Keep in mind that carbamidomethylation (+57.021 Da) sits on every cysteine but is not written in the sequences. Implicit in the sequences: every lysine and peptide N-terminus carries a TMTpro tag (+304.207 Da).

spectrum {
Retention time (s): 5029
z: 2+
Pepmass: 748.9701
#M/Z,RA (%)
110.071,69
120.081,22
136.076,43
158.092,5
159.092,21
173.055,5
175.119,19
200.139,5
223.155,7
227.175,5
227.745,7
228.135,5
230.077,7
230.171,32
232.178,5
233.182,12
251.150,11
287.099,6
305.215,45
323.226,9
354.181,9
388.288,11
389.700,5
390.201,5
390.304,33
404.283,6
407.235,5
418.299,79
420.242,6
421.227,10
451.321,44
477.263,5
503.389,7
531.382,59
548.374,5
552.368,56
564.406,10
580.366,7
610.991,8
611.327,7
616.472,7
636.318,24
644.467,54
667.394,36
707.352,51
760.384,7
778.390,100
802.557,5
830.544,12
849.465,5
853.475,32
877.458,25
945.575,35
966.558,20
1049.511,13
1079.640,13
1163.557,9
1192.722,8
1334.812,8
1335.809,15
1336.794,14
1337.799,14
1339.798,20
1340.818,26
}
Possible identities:
1. LLLWDTK, 0.99
PTMs: only the fixed ones
Molecular formula: C59[13C]14H119N11[15N]4O17
Theoretical neutral mass: 1495.9259 Da
Explained intensity: 44%
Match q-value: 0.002
Peak labels:
m/z 159.092: immonium W
m/z 227.175: LL internal
m/z 305.215: cleaved tag
m/z 390.304: a1
m/z 418.299: b1
m/z 451.321: y1
m/z 503.389: a2
m/z 531.382: b2
m/z 552.368: y2
m/z 616.472: a3
m/z 644.467: b3
m/z 667.394: y3
m/z 802.557: a4
m/z 830.544: b4
m/z 853.475: y4
m/z 945.575: b5
m/z 966.558: y5
m/z 1079.640: y6

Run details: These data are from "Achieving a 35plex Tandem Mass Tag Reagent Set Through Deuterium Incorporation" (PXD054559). The analysed material came from Homo sapiens. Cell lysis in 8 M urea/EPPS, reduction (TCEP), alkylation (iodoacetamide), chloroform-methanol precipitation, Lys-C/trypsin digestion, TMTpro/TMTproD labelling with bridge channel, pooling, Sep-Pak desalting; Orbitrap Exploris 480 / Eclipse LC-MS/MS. Sample conditions: material: cells. Proteins were subjected to digestion with trypsin. Tandem mass spectra were obtained by HCD.